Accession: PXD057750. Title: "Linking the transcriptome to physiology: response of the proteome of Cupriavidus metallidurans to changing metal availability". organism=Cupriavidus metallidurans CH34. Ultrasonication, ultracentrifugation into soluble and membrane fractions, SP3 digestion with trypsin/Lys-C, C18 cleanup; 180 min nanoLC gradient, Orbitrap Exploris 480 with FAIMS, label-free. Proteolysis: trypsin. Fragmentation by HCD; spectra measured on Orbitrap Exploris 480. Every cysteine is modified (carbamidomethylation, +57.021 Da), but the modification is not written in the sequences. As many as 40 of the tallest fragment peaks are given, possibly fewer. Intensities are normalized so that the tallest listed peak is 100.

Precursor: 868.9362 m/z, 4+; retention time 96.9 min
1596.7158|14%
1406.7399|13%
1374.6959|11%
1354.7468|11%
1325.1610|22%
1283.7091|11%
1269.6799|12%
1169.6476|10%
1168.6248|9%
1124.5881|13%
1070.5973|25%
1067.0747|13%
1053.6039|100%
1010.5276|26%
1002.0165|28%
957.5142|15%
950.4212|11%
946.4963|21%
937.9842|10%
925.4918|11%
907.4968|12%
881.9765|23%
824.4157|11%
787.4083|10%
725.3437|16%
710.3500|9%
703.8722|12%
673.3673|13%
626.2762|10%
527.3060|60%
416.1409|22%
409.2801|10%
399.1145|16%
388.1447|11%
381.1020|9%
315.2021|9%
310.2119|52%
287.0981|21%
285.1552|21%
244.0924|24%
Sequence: GDNEPIVVGEDTNIQEGSVLHTDPGRPLTLGDK
Posterior probability: 90%
PTMs: none; Molecular formula: C147H238N42O55; Calculated monoisotopic mass: 3471.7118 Da; Matched intensity: 73%; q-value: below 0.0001; Protein match: Carbonic anhydrase/acetyltransferase, isoleucine patch superfamily (paaY, Q1LPI1); Residues: 45-77; Protein's organism: Cupriavidus metallidurans; Neutral mass: 3471.716 Da
Ions assigned:
- 244.0924: internal NE
- 287.0981: b3
- 310.2119: internal PIV
- 388.1447: a4
- 399.1145: b4-17
- 409.2801: internal PIVV
- 416.1409: b4
- 527.3060: y10(2+)
- 626.2762: b6
- 703.8722: y13(2+)
- 725.3437: b7
- 824.4157: b8
- 881.9765: y17(2+)
- 937.9842: y18-17(2+)
- 946.4963: y18(2+)
- 1002.0165: y19-17(2+)
- 1010.5276: y19(2+)
- 1053.6039: y10
- 1067.0747: y20(2+)
- 1168.6248: y11
- 1269.6799: y12
- 1325.1610: y25(2+)
- 1374.6959: y26(2+)
- 1406.7399: y13